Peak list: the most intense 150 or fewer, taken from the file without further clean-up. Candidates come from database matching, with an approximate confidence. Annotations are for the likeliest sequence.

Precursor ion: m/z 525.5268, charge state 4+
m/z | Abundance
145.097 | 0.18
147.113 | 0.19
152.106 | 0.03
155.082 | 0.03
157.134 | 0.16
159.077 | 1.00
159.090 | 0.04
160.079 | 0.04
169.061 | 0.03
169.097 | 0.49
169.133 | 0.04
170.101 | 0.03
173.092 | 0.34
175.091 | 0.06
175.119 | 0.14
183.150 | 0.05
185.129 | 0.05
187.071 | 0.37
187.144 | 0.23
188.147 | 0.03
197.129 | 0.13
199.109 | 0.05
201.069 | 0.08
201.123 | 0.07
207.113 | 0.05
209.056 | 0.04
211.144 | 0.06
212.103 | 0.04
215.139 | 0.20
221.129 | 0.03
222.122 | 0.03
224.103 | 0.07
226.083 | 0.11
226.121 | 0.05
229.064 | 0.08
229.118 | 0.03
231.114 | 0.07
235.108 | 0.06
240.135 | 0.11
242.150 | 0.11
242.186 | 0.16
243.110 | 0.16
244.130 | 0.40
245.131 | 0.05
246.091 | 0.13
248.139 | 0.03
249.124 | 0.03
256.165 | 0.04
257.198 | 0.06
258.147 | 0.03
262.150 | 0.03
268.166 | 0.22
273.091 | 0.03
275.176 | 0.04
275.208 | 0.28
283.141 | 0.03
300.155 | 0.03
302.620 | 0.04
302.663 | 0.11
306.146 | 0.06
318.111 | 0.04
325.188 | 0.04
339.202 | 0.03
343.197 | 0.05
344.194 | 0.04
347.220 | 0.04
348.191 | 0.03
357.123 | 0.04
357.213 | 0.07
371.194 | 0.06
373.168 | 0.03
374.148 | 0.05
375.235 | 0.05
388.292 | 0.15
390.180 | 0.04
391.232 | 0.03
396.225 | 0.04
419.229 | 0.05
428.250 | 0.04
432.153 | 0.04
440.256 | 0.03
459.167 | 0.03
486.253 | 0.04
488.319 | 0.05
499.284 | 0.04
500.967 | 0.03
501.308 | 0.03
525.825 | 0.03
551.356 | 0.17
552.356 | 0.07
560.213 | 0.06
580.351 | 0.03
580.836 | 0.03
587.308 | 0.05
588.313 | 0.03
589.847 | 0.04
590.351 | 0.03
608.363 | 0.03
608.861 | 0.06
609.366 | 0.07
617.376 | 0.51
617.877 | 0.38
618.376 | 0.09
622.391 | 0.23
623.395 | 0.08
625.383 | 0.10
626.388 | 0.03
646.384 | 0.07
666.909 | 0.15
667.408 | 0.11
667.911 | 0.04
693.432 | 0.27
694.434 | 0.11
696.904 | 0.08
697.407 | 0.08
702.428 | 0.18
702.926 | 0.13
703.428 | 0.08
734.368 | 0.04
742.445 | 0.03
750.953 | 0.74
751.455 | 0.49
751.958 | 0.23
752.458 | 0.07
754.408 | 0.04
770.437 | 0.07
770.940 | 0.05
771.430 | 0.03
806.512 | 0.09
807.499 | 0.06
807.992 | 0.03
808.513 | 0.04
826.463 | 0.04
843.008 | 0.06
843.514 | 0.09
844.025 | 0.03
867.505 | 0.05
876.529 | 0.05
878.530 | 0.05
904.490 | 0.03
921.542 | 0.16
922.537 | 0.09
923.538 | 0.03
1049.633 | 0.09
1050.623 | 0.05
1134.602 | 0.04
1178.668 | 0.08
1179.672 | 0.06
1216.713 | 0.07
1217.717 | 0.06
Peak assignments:
147.11	y1
159.08	a2
160.08	a2 M+1
169.06	b2-H2O
187.07	b2
256.17	int. IAA
257.20	y2-H2O
275.21	y2
300.16	int. DIA
306.15	int. AAY
318.11	b3
347.22	y6(2+)
348.19	int. AYL
357.21	int. KDI
371.19	int. DIAA
374.15	int. MNQ
388.29	y3
390.18	int. NQF
419.23	int. IAAY
428.25	int. KDIA
432.15	b4
486.25	int. IEKD
551.36	y4
552.36	y4 M+1
560.21	b5
580.84	y10-H2O(2+)
589.85	y10(2+)
590.35	y10(2+) M+1
622.39	y5
623.40	y5 M+1
646.38	y11(2+)
693.43	y6
694.43	y6 M+1
696.90	y12(2+)
697.41	y12(2+) M+1
770.44	y13(2+)
770.94	y13(2+) M+1
806.51	y7
921.54	y8
922.54	y8 M+1
923.54	y8 M+2
1049.63	y9
1178.67	y10
1179.67	y10 M+1
Peptide candidates:
1) DAMNQFTIEKDIAAYLKK - 0.99
Theoretical neutral mass: 2098.0769 Da; Error: +0.6 ppm; Taxon: Echinococcus multilocularis; Neutral mass: 2098.078 Da
Probably co-isolated: GALTAALPAVPLRLEHLISR/4 at m/z 525.32, with y1 175.12, b3 242.15, y2 262.15, b4 343.20, y3 375.24, y4 488.32, y7 867.51

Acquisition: Species: Echinococcus multilocularis. Sample conditions: material: metacestode vesicle tissue; method: nanoLC C18, Q Exactive, data-dependent label-free. Protease for the digest: trypsin. How were the ions fragmented? By HCD.